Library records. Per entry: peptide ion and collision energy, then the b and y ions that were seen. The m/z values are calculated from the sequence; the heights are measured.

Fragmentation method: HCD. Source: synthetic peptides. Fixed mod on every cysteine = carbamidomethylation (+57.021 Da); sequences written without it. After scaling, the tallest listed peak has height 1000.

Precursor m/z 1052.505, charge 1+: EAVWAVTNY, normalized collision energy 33
(182.081 20) y1
(201.087 440) b2
(296.124 170) y2
(300.155 760) b3
(397.172 130) y3
(486.235 490) b4
(496.240 30) y4
(557.272 1000) b5
(656.340 180) b6
(757.388 30) b7

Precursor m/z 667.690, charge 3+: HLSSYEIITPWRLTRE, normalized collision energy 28
(148.060 50) y1
(251.150 390) b2
(338.182 20) b3
(529.791 20) y8^2+
(642.875 80) y10^2+
(707.396 40) y11^2+
(717.320 20) b6
(788.928 40) y12^2+
(832.444 110) y13^2+
(875.960 1000) y14^2+
(932.502 290) y15^2+

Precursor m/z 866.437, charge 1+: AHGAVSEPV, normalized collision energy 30
(209.103 260) b2
(215.139 260) y2
(266.125 280) b3
(337.162 630) b4
(436.230 960) b5
(523.262 270) b6
(652.305 1000) b7

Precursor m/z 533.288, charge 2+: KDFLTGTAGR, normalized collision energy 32
(175.119 60) y1
(232.140 20) y2
(244.129 250) b2
(303.178 40) y3
(391.198 140) b3
(404.225 60) y4
(461.247 440) y5
(504.282 90) b4
(562.294 1000) y6
(605.329 40) b5
(675.378 480) y7
(822.447 770) y8
(937.474 920) y9

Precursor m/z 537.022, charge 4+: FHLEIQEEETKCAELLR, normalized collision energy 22
(175.119 20) y1
(285.135 40) b2
(288.203 30) y2
(320.676 40) b5^2+
(384.706 260) b6^2+
(398.219 20) b3
(401.287 110) y3
(416.880 40) y10^3+
(445.250 50) y7^2+
(449.227 110) b7^2+
(459.894 40) y11^3+
(495.774 200) y8^2+
(502.580 90) y12^3+
(513.748 70) b8^2+
(527.261 300) b4
(530.330 90) y4
(540.275 40) y13^3+
(560.295 340) y9^2+
(578.269 10) b9^2+
(601.367 20) y5
(624.816 540) y10^2+
(640.345 370) b5
(689.338 1000) y11^2+
(692.841 10) b11^2+
(753.367 80) y12^2+
(761.397 20) y6
(768.404 140) b6
(897.446 70) b7
(1026.489 20) b8

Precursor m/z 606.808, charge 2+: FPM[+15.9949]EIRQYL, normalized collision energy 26
(132.102 20) y1
(245.128 50) b2
(295.165 30) y2
(392.164 20) b3
(459.729 40) b7^2+
(484.747 50) y7^2+
(521.206 30) b4
(533.273 1000) y8^2+
(541.260 150) b8^2+
(579.325 80) y4
(634.291 20) b5
(692.409 70) y5
(790.392 20) b6
(821.452 100) y6
(918.450 30) b7
(968.487 170) y7
(1065.540 50) y8

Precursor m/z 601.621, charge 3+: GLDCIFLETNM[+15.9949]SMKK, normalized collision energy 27
(147.113 50) y1
(171.113 160) b2
(286.140 70) b3
(428.207 20) y7^2+
(446.170 20) b4
(549.270 80) y9^2+
(622.804 290) y10^2+
(679.346 220) y11^2+
(754.359 40) y6
(759.362 250) y12^2+
(816.875 1000) y13^2+
(855.406 80) y7
(984.449 110) y8
(1097.533 90) y9
(1244.601 90) y10

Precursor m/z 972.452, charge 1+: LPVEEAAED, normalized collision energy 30
(211.144 570) b2
(263.087 120) y2
(310.213 330) b3
(334.124 90) y3
(439.255 910) b4
(568.298 1000) b5
(639.335 910) b6
(663.247 90) y6
(710.372 490) b7
(839.415 250) b8
(859.368 100) y8

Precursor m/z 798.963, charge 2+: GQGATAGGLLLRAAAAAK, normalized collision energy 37
(147.113 260) y1
(186.087 510) b2
(218.150 300) y2
(243.109 620) b3
(289.187 130) y3
(314.146 90) b4
(360.224 80) y4
(415.194 60) b5
(431.261 60) y5
(486.231 20) b6
(502.298 70) y6
(556.351 40) y12^2+
(591.870 40) y13^2+
(642.393 90) y14^2+
(658.399 100) y7
(677.912 20) y15^2+
(706.423 110) y16^2+
(771.484 140) y8
(884.568 210) y9
(997.652 80) y10
(1054.673 360) y11
(1095.627 70) b12
(1111.695 1000) y12
(1182.732 730) y13
(1237.701 70) b14
(1283.779 650) y14
(1308.738 50) b15
(1354.817 90) y15
(1379.775 70) b16
(1411.838 310) y16
(1450.812 50) b17